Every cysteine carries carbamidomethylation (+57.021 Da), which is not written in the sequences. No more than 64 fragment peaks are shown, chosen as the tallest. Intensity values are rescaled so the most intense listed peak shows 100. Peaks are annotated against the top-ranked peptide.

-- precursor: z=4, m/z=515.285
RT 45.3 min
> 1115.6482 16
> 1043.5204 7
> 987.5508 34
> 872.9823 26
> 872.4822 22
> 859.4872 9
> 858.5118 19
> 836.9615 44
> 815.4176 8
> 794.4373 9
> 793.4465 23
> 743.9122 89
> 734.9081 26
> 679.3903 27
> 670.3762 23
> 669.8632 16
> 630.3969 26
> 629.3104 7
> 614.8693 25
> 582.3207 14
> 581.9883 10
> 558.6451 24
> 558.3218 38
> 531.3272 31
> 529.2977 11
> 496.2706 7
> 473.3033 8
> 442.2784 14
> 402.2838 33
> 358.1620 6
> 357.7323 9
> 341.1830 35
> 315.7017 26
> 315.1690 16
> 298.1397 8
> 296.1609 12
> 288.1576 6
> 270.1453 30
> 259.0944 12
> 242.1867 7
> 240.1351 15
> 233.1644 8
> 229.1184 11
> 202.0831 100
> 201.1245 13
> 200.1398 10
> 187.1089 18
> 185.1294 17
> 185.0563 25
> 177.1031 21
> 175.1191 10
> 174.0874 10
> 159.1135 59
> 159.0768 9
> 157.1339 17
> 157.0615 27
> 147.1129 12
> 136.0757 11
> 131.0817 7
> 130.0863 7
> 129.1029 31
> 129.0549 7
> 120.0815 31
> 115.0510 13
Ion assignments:
mz,ion
129.1029,y1-18
130.0863,y1-17
131.0817,AS-28 internal
147.1129,y1
157.1339,LA-28 internal
159.0768,AS internal
159.1135,SV-28 internal
174.0874,a2
185.0563,b2-17
185.1294,LA internal
187.1089,SV internal
201.1245,VE-28 internal
202.0831,b2
229.1184,VE internal
242.1867,LK internal
259.0944,EE internal
298.1397,b3-17
315.1690,b3
315.7017,y5(2+)
358.1620,VEE internal
402.2838,y3
529.2977,y13(3+)
531.3272,y4
558.3218,y9(2+)
581.9883,y15(3+)
582.3207,y15(3+) iso1
614.8693,y10(2+)
630.3969,y5
679.3903,y11(2+)
734.9081,y12-18(2+)
743.9122,y12(2+)
793.4465,y13(2+)
836.9615,y14(2+)
858.5118,y7
872.4822,y15(2+)
872.9823,y15(2+) iso1
987.5508,y8
1115.6482,y9
Leading candidate: SNLASVEELKEIDVEVRK, secure
Molecular formula: C88H152N24O32
Calculated mass: 2057.1004 Da
Matched intensity: 71%
Precursor neutral mass: 2057.111 Da
Order not shown by the fragments: S1-N2, I12-D13, V16-R17

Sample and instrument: Species: Homo sapiens. Fragmentation type: HCD.